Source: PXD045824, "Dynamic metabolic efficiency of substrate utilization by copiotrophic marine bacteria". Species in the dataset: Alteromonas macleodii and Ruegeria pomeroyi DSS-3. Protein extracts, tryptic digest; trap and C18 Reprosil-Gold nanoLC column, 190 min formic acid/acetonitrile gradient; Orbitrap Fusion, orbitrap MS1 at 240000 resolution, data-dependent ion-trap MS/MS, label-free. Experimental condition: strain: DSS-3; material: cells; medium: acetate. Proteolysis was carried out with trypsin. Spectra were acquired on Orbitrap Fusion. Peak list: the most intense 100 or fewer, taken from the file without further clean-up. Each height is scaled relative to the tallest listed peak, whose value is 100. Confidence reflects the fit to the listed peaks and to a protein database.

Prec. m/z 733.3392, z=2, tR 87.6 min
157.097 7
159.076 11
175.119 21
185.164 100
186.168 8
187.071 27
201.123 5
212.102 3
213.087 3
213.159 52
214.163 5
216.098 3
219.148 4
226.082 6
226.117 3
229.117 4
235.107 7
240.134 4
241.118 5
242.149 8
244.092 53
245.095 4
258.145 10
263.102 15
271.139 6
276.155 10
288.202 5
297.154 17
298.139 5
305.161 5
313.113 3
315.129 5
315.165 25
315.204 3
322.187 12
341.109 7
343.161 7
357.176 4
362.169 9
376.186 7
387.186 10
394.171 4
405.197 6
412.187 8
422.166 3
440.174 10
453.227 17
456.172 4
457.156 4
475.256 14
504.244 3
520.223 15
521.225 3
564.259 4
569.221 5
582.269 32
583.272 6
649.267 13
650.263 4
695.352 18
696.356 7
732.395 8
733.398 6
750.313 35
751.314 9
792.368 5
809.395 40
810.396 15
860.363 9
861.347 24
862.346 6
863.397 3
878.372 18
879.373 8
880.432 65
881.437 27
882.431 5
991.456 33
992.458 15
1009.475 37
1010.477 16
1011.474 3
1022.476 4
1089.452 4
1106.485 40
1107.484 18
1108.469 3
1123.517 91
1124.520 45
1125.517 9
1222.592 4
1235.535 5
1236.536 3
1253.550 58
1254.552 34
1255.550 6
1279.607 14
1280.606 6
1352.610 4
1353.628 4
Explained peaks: 157.097 [internal GV]; 159.076 [a2]; 175.119 [y1]; 187.071 [b2]; 216.098 [a3]; 226.082 [b3-H2O]; 244.092 [b3]; 245.095 [b3 isotope]; 271.139 [internal GVN]; 305.161 [y2-NH3]; 315.129 [internal NEA]; 315.165 [a4]; 322.187 [y2]; 343.161 [b4]; 357.176 [internal NIE]; 405.197 [y6^2]; 440.174 [b5-NH3]; 453.227 [y3]; 564.259 [y4-H2O]; 569.221 [b6-NH3]; 582.269 [y4]; 583.272 [y4 isotope]; 695.352 [y5]; 696.356 [y5 isotope]; 792.368 [y6-NH3]; 809.395 [y6]; 810.396 [y6 isotope]; 880.432 [y7]; 881.437 [y7 isotope]; 991.456 [y8-H2O]; 992.458 [y8-H2O isotope]; 1009.475 [y8]; 1010.477 [y8 isotope]; 1011.474 [y8 2nd isotope]; 1106.485 [y9-NH3]; 1107.484 [y9-NH3 isotope]; 1123.517 [y9]; 1124.520 [y9 isotope]; 1125.517 [y9 2nd isotope]; 1222.592 [y10]; 1279.607 [y11]; 1280.606 [y11 isotope]
Ranked matches: {"GEGVNEANIEMFR": 0.99}
Modified residues: none | Molecular formula: C61H96N18O22S | Calculated mass: 1464.6667 Da | Mass error: -2.0 ppm | Matched intensity: 55% | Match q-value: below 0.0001 | Protein match: 6-aminohexanoate-dimer hydrolase, putative (SPO0810, Q5LV92) | Position in protein: 369-381 | Precursor neutral mass: 1464.664 Da
Probable co-eluting peptide: LVFDIQTEDEEK (2+), giving 213.159 [b2]; 276.155 [y2]; 475.256 [b4]; 520.223 [y4]; 649.267 [y5]; 750.313 [y6]; 878.372 [y7]; 1253.550 [y10]; 1352.610 [y11]